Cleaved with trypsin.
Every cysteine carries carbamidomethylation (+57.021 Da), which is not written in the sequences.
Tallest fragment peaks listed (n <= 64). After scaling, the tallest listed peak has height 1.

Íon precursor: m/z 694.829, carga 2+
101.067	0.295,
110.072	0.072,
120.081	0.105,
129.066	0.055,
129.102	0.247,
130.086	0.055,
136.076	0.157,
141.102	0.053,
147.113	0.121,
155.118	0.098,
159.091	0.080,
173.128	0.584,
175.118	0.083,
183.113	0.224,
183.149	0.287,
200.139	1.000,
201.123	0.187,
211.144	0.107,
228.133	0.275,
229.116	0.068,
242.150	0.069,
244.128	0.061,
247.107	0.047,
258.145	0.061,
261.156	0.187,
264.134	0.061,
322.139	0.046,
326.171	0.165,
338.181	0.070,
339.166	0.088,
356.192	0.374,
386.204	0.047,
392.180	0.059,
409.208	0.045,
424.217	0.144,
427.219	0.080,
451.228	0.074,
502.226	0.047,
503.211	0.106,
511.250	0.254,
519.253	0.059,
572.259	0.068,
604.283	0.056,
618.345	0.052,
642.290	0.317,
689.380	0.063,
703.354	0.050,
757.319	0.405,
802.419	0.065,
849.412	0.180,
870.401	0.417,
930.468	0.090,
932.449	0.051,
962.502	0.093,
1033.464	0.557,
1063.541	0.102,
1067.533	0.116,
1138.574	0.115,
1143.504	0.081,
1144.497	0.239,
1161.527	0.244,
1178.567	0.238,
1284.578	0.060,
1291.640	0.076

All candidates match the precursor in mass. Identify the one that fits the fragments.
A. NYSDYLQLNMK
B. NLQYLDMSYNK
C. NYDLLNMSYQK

Select B (NLQYLDMSYNK).

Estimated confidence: 99%
Marked peaks:
147.11 y1
261.16 y2
424.22 y3
511.25 y4
642.29 y5
757.32 y6
870.40 y7
1033.46 y8
1161.53 y9
228.13 b2
356.19 b3
519.25 b4
129.10 y1-H2O
130.09 y1-NH3
244.13 y2-NH3
1143.50 y9-H2O
1144.50 y9-NH3
572.26 y9-H2O++
338.18 b3-H2O
339.17 b3-NH3
502.23 b4-NH3
200.14 a2
201.12 internal LD-CO
229.12 internal LD
242.15 internal LQ
392.18 internal YLD
136.08 imm(Y)